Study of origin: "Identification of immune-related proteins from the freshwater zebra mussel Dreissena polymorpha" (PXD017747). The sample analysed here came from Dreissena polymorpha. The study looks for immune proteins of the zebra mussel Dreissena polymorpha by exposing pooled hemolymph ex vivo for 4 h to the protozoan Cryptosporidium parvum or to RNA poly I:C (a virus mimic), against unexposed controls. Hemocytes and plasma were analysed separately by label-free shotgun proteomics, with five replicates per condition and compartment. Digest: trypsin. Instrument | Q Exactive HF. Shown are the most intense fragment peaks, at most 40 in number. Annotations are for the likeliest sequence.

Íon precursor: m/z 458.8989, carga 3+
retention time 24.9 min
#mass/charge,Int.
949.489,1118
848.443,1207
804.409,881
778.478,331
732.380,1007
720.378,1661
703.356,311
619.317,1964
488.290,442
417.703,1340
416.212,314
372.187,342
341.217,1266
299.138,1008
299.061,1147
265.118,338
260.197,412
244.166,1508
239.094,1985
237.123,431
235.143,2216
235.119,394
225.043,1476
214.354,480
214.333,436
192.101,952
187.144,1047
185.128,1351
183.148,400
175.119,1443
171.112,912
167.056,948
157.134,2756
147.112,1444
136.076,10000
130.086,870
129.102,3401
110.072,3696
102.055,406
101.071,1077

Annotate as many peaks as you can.
y1+ +K (147.112); y4+ +QGR (488.290); y6+ +TM (720.378); y7+ +Q (848.443); y8+ +T (949.489); y1-H2O+ (129.102); y1-NH3+ (130.086); y6-NH3+ (703.356); y7-NH3++ (416.212); a2+ (235.143); imm. Q (101.071); imm. Y (136.076)

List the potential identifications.
* VYYTQTMQGRK 0.99

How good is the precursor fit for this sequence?
The calculated m/z comes out at 458.8993, for an error of -0.9 ppm.

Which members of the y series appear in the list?
y1, y4, y6, y7 and y8.